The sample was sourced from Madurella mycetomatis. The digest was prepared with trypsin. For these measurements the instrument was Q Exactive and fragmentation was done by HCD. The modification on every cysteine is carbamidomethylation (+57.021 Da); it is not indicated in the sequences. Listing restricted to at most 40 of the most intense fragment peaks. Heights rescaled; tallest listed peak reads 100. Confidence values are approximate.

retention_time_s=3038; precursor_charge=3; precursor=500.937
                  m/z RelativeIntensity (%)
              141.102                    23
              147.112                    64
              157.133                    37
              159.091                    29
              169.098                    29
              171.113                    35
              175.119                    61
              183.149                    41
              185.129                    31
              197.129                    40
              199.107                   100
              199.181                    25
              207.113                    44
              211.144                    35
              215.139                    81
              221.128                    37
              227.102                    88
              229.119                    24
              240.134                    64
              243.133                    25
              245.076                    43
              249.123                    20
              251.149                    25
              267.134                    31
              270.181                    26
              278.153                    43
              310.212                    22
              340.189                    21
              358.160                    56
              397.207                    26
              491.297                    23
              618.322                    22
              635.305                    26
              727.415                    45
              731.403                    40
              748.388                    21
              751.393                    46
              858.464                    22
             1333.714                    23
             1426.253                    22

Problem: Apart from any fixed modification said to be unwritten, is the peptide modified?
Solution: Modifications to report: none.

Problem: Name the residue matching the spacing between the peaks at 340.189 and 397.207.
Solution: A gap of 57.018 fits glycine (G), residue mass 57.021.

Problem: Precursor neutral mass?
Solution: Using (m/z − 1.00728) × 3, the mass is 1499.789 Da.

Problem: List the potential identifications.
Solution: PEIGVEKIDELMK
Confidence in the match: firm
Alternatives: none close

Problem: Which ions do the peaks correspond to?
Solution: y1 147.112, a2 199.107, b2 227.102, IGV internal 270.181, y2 278.153, b3 340.189, IDE internal 358.160, b4 397.207, y5 635.305, y6 748.388

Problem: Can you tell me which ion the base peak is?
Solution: What appears at m/z 199.107 is a2, namely the first 2 residues (PE), charge 1+, minus CO.

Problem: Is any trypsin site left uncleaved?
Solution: Number missed: 1, directly after K7.

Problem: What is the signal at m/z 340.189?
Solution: The ion observed at m/z 340.189 is b3. It represents the first 3 residues (PEI), charge 1+.